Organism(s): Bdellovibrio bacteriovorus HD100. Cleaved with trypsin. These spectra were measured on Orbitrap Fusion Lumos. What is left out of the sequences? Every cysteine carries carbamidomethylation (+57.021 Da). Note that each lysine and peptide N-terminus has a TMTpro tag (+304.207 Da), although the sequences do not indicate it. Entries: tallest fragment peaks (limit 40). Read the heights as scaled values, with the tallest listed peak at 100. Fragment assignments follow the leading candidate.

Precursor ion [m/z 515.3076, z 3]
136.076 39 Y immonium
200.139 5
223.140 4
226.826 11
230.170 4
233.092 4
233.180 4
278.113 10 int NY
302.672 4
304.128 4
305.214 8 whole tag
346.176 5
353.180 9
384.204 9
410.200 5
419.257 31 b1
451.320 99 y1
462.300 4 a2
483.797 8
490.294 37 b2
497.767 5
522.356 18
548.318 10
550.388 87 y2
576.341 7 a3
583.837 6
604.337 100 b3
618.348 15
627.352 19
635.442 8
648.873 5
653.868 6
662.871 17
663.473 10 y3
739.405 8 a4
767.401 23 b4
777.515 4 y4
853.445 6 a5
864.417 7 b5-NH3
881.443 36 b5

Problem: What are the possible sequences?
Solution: NANYNIVK
Est. probability: 0.99

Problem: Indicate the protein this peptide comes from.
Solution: Peptide methionine sulfoxide reductase MsrA (msrA, Q6MP12), residues 73 to 80.

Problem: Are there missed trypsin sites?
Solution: No missed cleavages.

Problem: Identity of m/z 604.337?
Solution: m/z 604.337, ion b3, the first 3 residues (NAN), charge 1+.

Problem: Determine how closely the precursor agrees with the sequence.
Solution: With a calculated m/z of 515.3078, the error comes to -0.4 ppm.